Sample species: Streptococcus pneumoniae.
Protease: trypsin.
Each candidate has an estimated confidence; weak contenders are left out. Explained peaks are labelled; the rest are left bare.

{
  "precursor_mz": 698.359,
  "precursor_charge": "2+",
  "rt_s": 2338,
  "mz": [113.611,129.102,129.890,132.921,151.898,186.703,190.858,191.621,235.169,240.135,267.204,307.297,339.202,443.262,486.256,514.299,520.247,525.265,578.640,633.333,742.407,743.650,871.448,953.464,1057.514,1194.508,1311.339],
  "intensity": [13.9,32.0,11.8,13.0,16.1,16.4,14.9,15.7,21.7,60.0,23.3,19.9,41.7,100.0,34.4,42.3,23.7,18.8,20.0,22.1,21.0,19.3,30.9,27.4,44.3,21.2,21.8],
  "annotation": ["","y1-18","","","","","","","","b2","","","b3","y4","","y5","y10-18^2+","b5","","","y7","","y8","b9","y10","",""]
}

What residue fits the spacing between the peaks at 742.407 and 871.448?
The spacing comes out at 129.041. That corresponds to glutamate (E), residue mass 129.043.

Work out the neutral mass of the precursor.
The expression (m/z − 1.00728) × 2 evaluates to 1394.703 Da.

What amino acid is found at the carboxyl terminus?
Lysine, symbol K.

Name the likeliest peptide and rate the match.
[Gln->pyro-Glu]-QKVDAEEVAPQAK
Estimated probability: 99%

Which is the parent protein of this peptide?
Surface protein pspA (pspA, Q8DRI0), residues 196 to 208.

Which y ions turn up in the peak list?
y4, y5, y7, y8 and y10.

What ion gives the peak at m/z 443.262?
The annotation at m/z 443.262 is y4, which stands for the last 4 residues (PQAK), charge 1+.